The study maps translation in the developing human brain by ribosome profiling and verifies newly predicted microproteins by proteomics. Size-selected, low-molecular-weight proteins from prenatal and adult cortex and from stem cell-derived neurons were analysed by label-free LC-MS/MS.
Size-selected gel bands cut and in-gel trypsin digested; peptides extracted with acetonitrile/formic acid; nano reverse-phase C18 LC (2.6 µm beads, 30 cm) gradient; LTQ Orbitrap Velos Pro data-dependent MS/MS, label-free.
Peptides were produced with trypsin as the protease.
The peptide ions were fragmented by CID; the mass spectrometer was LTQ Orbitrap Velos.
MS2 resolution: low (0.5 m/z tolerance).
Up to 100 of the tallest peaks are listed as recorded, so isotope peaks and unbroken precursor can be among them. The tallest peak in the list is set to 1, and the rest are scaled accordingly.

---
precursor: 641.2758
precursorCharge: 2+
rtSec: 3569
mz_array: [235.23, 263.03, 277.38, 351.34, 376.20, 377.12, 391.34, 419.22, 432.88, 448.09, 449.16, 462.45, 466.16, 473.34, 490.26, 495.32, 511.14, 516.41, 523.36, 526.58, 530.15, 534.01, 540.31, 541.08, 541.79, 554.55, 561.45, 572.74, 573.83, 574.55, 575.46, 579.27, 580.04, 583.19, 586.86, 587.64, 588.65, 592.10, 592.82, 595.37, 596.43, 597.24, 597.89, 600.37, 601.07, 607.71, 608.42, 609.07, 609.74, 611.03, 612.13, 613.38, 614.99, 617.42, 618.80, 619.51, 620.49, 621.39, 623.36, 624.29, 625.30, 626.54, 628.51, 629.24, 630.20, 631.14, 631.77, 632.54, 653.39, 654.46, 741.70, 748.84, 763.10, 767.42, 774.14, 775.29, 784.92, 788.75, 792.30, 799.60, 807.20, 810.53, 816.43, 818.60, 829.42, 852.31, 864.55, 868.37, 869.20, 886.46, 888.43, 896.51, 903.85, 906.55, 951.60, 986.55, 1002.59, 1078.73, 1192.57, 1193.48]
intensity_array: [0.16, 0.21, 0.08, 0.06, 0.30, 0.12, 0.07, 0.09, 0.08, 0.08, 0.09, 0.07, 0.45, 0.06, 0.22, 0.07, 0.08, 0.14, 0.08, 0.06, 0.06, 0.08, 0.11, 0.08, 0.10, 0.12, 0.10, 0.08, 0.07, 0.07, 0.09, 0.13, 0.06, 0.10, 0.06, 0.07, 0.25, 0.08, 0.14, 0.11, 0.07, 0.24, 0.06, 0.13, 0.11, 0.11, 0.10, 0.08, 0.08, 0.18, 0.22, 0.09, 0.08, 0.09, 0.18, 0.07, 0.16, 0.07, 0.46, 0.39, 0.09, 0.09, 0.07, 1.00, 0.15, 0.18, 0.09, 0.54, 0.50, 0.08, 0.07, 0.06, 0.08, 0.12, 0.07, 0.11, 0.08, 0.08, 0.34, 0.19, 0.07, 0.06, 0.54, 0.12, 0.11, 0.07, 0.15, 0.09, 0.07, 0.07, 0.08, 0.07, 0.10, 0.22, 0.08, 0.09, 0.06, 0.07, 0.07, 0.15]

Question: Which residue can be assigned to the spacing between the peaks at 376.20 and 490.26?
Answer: The spacing of 114.06 matches asparagine (N), whose residue mass is 114.04.

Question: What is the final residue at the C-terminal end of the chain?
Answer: Residue: alanine (A).

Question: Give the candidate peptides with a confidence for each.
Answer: VYINYYDM(+15.99)NA [secure, 99%]

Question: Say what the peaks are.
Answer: y5 (629.24), b6 (816.43), prec-H2O^2+ (632.54), b5 (653.39), y4 (466.16), y6 (792.30), b3 (376.20), b4 (490.26), b2 (263.03), a2 (235.23), y5 isotope (630.20), y6-NH3 (775.29), y4-NH3 (449.16), y4-H2O (448.09), b5 isotope (654.46), b9 (1192.57), b4-NH3 (473.34)

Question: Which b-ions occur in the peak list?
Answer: b2, b3, b4, b5, b6 and b9.

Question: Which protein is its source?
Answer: Macrophage migration inhibitory factor (MIF, P14174), residues 95 to 104.